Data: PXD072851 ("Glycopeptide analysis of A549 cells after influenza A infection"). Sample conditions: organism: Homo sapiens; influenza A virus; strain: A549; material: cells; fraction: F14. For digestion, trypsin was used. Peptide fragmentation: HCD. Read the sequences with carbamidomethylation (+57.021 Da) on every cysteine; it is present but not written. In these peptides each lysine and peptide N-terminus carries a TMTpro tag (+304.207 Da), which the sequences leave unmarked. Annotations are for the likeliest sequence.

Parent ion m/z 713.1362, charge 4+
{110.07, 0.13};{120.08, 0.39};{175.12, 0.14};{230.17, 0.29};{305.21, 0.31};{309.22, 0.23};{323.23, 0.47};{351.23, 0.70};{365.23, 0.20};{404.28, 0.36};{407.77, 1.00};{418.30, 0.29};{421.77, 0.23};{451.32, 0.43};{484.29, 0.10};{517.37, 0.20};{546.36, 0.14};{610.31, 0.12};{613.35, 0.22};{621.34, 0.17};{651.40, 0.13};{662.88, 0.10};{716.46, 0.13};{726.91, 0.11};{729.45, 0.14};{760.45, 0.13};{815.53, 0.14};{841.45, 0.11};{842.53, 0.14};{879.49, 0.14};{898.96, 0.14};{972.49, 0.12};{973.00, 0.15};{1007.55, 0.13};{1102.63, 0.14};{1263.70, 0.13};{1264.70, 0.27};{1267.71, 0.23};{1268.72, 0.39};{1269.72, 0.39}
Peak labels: {"y(1)": 175.12, "y(5)": 621.34, "y(8) 2+": 613.35, "y(9) 2+": 662.88, "y(10) 2+": 726.91, "y(12) 2+": 841.45, "y(13) 2+": 898.96, "y(14) 2+": 972.49, "b(1)": 404.28, "b(2)": 517.37, "b(4)-CH4SO": 729.45, "b(5)-CH4SO": 842.53, "immonium F": 120.08, "tag ion": 305.21, "y(14) 2+ isotope": 973.00}
Best candidate: VIM[+15.9949]ELFDNDQVGKDEFLGR [probable]
Modifications: oxidation on M3
Formula: C114[13C]14H203N27[15N]4O39S
Theoretical neutral mass: 2848.4926 Da
Mass error: +8.1 ppm
Matched intensity: 30%
Source protein: Myoferlin (MYOF, Q9NZM1)
Position in protein: 1211-1229